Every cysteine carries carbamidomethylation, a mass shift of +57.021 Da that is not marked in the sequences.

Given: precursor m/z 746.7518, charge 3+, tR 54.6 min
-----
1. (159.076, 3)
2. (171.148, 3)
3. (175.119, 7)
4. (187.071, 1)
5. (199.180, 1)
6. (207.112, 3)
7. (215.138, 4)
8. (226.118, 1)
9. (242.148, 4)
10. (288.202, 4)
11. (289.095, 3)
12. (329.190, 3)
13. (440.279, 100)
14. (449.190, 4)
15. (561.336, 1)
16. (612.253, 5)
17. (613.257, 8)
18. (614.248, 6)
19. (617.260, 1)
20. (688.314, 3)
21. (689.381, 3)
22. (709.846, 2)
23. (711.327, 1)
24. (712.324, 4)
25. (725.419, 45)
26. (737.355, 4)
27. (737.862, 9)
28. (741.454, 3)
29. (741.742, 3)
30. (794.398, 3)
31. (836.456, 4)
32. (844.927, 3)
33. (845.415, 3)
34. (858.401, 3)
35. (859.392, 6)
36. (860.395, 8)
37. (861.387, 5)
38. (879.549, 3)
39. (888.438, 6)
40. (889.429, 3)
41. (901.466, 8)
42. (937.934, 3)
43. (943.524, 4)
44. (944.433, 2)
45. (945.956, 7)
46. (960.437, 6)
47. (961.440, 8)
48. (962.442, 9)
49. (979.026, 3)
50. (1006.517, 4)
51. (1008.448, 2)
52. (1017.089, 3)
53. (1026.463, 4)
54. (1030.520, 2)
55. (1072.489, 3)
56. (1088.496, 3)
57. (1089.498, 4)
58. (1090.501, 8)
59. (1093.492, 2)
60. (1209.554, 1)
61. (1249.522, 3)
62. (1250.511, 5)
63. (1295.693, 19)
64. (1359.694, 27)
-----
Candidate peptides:
1. VVM[Oxidation]ATNRIETLDPALIRPGR | 0.60
Measured neutral mass: 2237.234 Da
Peak labels: [(440.279, "y8^2"), (725.419, "parent-CH4SO^3"), (1359.694, "b12"), (1295.693, "b12-CH4SO"), (175.119, "y1"), (879.549, "y8"), (171.148, "a2"), (329.190, "y3"), (1030.520, "b9")]

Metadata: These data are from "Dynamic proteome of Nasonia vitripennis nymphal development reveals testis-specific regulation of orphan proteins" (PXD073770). The origin of the sample is Nasonia vitripennis. Digestion protease: trypsin. The data come from Q Exactive HF.